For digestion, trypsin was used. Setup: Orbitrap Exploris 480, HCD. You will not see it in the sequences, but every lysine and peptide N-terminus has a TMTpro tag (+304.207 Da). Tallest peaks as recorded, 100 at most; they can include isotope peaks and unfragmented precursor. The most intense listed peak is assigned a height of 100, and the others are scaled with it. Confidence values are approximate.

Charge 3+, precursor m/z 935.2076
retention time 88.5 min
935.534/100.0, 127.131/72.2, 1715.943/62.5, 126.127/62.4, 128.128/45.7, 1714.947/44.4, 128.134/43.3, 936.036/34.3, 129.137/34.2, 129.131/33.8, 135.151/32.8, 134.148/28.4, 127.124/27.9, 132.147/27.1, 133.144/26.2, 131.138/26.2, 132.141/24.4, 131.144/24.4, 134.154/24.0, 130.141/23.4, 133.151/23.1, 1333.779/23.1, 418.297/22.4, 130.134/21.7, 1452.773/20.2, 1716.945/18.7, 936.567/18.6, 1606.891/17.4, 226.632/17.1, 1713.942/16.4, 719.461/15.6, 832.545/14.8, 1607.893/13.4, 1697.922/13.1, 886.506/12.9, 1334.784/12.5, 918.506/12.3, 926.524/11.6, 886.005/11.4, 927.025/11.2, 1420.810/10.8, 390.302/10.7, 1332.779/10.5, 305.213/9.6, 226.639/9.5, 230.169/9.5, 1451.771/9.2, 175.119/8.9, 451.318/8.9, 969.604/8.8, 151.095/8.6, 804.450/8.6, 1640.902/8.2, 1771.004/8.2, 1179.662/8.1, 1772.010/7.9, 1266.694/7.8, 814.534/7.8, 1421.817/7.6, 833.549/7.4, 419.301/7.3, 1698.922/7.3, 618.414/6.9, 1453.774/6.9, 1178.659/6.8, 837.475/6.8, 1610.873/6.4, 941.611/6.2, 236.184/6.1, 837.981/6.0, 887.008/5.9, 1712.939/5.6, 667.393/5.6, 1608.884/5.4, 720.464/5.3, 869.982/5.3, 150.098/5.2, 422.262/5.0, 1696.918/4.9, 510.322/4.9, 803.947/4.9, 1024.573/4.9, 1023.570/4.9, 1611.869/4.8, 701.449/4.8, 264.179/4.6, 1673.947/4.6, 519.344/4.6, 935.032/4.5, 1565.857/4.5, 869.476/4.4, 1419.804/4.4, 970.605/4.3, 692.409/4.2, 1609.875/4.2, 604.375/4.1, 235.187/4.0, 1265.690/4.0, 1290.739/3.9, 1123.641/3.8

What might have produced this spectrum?
LTVTLHPPPTETTLRPM(ox)FK, probability 98%

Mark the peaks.
tag reporter 126.127, tag reporter 127.124, tag reporter 127.131, tag reporter 128.128, tag reporter 128.134, tag reporter 129.131, tag reporter 129.137, tag reporter 130.134, tag reporter 130.141, tag reporter 131.138, tag reporter 131.144, tag reporter 132.141, tag reporter 132.147, tag reporter 133.144, tag reporter 133.151, tag reporter 134.148, tag reporter 134.154, tag reporter 135.151, tag ion 305.213, a1 390.302, b1 418.297, b1 13C 419.301, y1 451.318, b2 519.344, b3 618.414, b4-H2O 701.449, b4 719.461, b4 13C 720.464, b5-H2O 814.534, b5 832.545, b5 13C 833.549, y12-CH4SO++ 837.475, y12-CH4SO++ 13C 837.981, y12++ 869.476, y12++ 13C 869.982, a6 941.611, b6 969.604, b6 13C 970.605, y11 1640.902, y12-CH4SO 1673.947, y13-CH4SO 1771.004, y13-CH4SO 13C 1772.010

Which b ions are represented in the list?
b1, b2, b3, b4, b5 and b6.